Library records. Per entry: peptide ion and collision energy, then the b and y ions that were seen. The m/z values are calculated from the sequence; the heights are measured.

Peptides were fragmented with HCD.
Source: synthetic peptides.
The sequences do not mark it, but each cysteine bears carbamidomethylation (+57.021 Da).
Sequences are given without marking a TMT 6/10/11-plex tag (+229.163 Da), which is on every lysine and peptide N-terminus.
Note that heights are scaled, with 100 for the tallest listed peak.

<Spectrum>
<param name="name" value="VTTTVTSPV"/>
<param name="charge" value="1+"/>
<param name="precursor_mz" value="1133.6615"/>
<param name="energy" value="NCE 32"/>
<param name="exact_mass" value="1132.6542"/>
<mass>215.139 329.239 430.286 531.334 632.382 731.450 832.498 919.530</mass>
<relInt>13.0 43.0 27.0 42.0 100.0 97.0 87.0 73.0</relInt>
<ann>"y(2)" "b(1)" "b(2)" "b(3)" "b(4)" "b(5)" "b(6)" "b(7)"</ann>
</Spectrum>

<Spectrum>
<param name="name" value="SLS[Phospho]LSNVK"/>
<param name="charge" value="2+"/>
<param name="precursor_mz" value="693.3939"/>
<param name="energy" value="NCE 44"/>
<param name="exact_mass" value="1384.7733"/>
<mass>317.202 376.276 430.286 475.344 589.387 676.419 789.503</mass>
<relInt>81.0 100.0 25.0 24.0 16.0 20.0 9.0</relInt>
<ann>"b(1)" "y(1)" "b(2)" "y(2)" "y(3)" "y(4)" "y(5)"</ann>
</Spectrum>

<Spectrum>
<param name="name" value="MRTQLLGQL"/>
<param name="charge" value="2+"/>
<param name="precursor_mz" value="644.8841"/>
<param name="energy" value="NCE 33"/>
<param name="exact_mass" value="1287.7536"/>
<mass>132.102 260.160 317.182 361.211 373.713 430.255 486.797 515.307 517.312 543.350 579.337 618.359 746.418 859.502 928.557 972.586 1029.608 1157.666</mass>
<relInt>6.0 9.0 10.0 4.0 8.0 24.0 42.0 27.0 4.0 2.0 100.0 4.0 7.0 14.0 4.0 20.0 15.0 3.0</relInt>
<ann>"y(1)" "y(2)" "y(3)" "b(1)" "b(4)^2+" "b(5)^2+" "b(6)^2+" "b(7)^2+" "b(2)" "y(5)" "b(8)^2+" "b(3)" "b(4)" "b(5)" "y(8)" "b(6)" "b(7)" "b(8)"</ann>
</Spectrum>

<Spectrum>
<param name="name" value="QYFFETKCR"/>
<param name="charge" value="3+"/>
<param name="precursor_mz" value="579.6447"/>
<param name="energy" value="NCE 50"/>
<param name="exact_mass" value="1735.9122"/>
<mass>120.081 175.119 335.150 358.229 397.231 521.292 535.287 668.361 692.407 793.455 815.429 922.498 944.472 1045.519 1216.635</mass>
<relInt>100.0 27.0 7.0 72.0 2.0 43.0 1.0 18.0 1.0 3.0 4.0 2.0 2.0 1.0 2.0</relInt>
<ann>"imm. F" "y(1)" "y(2)" "b(1)" "y(4)^2+" "b(2)" "y(6)^2+" "b(3)" "y(3)" "y(4)" "b(4)" "y(5)" "b(5)" "b(6)" "y(7)"</ann>
</Spectrum>

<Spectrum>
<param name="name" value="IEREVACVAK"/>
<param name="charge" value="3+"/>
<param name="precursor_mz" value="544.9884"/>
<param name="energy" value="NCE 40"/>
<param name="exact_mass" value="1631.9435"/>
<mass>314.703 343.254 353.710 376.276 379.224 428.758 447.313 464.277 472.297 544.292 546.381 581.334 593.826 628.398 629.345 645.856 706.412 757.441 777.449 856.509 876.517 927.546 1005.560 1087.577 1161.661 1186.645 1257.682 1290.704</mass>
<relInt>18.6 15.5 1.0 45.4 14.4 6.2 100.0 6.2 18.6 32.0 37.1 10.3 11.3 3.1 11.3 5.2 33.0 3.1 25.8 3.1 8.2 6.2 8.2 6.2 1.0 4.1 4.1 1.0</relInt>
<ann>"b(3)^2+" "b(1)" "y(4)^2+" "y(1)" "b(4)^2+" "b(5)^2+" "y(2)" "b(6)^2+" "b(2)" "b(7)^2+" "y(3)" "y(8)^2+" "b(8)^2+" "b(3)" "b(9)^2+" "y(9)^2+" "y(4)" "b(4)" "y(5)" "b(5)" "y(6)" "b(6)" "y(7)" "b(7)" "y(8)" "b(8)" "b(9)" "y(9)"</ann>
</Spectrum>